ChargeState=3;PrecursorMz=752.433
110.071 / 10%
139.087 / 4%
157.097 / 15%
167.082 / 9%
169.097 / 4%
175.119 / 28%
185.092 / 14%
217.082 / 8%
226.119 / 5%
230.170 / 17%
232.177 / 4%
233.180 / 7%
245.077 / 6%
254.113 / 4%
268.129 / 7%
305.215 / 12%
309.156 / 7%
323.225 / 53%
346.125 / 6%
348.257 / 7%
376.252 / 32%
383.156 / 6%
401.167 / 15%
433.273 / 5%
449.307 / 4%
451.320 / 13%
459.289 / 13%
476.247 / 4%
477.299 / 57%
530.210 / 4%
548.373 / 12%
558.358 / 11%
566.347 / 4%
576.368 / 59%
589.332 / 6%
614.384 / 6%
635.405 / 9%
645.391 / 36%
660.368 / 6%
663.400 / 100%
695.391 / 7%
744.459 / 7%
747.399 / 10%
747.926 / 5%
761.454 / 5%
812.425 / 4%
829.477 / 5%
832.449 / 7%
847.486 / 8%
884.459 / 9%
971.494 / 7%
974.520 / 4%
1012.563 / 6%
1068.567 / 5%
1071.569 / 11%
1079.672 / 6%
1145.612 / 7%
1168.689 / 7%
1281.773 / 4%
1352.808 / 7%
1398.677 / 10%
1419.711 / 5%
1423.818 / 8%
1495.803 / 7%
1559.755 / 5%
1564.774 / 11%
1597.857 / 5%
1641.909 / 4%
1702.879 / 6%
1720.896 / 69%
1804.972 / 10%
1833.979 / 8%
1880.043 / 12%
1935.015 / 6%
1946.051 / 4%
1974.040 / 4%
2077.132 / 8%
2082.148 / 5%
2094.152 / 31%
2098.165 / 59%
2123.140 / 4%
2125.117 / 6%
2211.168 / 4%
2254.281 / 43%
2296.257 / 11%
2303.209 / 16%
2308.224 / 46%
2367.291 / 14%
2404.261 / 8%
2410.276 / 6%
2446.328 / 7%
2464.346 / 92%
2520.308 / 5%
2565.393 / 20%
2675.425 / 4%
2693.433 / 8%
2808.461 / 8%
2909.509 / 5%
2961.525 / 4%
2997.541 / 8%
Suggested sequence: [TMTpro]-LK[TMTpro]NDNTEAFYK[TMTpro]
Probability correct: 90%
Mods: a TMTpro tag on the N-terminus, a TMTpro tag on K2 and a TMTpro tag on K11
Chemical formula: C84[13C]21H166N18[15N]6O29
Explained intensity: 5%
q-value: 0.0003
From protein: DnaJ homolog subfamily C member 3 (Dnajc3, Q9R0T3)
Organism: Rattus norvegicus
Precursor neutral mass: 2254.277 Da
Residues the ladder does not order: L1-D4, N5-A8
What each peak is:
y1 451.32
y2 614.38
y3 761.45
b4 1079.67
b8++ 747.93
b9 1641.91
b10 1804.97
intact tag 305.22

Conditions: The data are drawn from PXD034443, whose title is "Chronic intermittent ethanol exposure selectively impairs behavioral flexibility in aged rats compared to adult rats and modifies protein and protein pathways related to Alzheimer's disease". Sample origin: Rattus norvegicus. Sample conditions: material: hippocampus; time: young adult (8 weeks old at start); tmt mix: ethanol gavage and water gavage rats; fraction: 11. The enzyme used for digestion was trypsin. The mass spectrometer used for acquisition was Q Exactive HF.